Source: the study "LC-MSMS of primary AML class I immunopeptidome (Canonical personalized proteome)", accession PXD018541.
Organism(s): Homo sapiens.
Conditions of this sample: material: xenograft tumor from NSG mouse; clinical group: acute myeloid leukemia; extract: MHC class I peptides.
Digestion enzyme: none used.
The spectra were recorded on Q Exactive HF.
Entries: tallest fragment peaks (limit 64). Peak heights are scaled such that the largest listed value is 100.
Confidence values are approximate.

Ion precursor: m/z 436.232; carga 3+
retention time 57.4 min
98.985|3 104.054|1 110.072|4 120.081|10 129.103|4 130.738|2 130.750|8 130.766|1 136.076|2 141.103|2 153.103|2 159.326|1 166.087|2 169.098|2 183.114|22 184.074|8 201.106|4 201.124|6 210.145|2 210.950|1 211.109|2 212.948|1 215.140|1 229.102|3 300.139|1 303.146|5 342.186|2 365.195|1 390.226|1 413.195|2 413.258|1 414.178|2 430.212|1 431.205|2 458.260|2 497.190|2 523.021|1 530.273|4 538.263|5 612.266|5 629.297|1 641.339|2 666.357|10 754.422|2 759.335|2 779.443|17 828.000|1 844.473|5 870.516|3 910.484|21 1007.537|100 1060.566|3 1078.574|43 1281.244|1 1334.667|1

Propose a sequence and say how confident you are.
EVAPMLKAREY (99%)

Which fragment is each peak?
mz,ion
104.054,immonium M
136.076,immonium Y
141.103,AP-CO internal
169.098,AP internal
201.106,PM-CO internal
201.124,a2
211.109,b2-H2O
229.102,PM internal
300.139,APM internal
342.186,PML internal
390.226,y6++
538.263,y4
641.339,b6
666.357,y5
779.443,y6
910.484,y7
1007.537,y8
1060.566,y9-H2O
1078.574,y9

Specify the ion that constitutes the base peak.
The identity of the m/z 1007.537 peak is y8: the last 8 residues (PMLKAREY), charge 1+.